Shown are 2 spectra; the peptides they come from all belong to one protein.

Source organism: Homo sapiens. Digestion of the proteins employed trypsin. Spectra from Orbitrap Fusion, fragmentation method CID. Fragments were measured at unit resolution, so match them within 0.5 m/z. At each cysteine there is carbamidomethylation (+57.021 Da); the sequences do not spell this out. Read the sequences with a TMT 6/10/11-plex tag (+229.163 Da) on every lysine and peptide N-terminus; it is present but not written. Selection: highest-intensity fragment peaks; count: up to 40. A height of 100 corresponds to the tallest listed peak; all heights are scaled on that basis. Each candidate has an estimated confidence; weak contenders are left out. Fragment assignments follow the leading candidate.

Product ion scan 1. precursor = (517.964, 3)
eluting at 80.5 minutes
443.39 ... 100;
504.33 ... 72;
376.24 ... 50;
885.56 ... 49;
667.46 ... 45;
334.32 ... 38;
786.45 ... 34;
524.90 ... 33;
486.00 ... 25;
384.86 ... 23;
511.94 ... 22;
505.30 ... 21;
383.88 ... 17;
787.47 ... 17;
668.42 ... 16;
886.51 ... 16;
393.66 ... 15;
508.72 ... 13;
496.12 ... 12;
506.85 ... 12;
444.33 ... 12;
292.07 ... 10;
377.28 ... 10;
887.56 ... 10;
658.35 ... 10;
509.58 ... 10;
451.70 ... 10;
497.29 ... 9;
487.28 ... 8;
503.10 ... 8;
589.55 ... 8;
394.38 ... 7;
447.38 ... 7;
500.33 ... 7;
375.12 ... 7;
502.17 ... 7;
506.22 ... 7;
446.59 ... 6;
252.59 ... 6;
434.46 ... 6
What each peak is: y1 (376.24); y2 (504.33); y2^2 (252.59); y3 (667.46); y3^2 (334.32); y4^2 (383.88); b4 (658.35); b5 (786.45); b5^2 (393.66); b6 (885.56); b6^2 (443.39); b7^2 (524.90); y2-NH3 (487.28); b5-H2O^2 (384.86); b6-H2O^2 (434.46); parent-H2O^3 (511.94); y1 13C (377.28); y2 13C (505.30); y3 13C (668.42); b5 13C (787.47); b6 13C (886.51)
Candidate: ETPTQVYQK [99%]

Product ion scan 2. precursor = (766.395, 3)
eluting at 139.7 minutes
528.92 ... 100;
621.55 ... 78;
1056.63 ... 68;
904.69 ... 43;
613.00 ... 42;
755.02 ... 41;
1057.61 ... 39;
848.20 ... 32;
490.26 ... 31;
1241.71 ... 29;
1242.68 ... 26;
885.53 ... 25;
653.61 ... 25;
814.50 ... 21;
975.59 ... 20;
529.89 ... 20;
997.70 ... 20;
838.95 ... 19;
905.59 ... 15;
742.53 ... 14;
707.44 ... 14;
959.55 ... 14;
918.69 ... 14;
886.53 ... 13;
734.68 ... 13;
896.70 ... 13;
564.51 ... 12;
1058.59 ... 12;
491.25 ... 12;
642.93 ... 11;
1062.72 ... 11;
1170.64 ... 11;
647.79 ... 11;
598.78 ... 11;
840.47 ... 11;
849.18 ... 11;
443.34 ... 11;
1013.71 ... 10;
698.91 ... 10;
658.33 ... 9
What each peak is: y3 (490.26); y7 (959.55); y8 (1056.63); y8^2 (528.92); y9 (1170.64); y10^2 (642.93); y12^2 (742.53); b5 (814.50); b6 (885.53); b6^2 (443.34); b7 (1013.71); b8^2 (564.51); b9 (1241.71); b9^2 (621.55); b13^2 (848.20); b14^2 (904.69); b15^2 (997.70); b13-H2O^2 (838.95); y3 13C (491.25); b6 13C (886.53); y8 13C (1057.61); b9 13C (1242.68)
Candidate: VADWLAQNNPPQMLWER [99%]

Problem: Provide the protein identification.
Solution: Centrosomal protein of 170 kDa (CEP170, Q5SW79).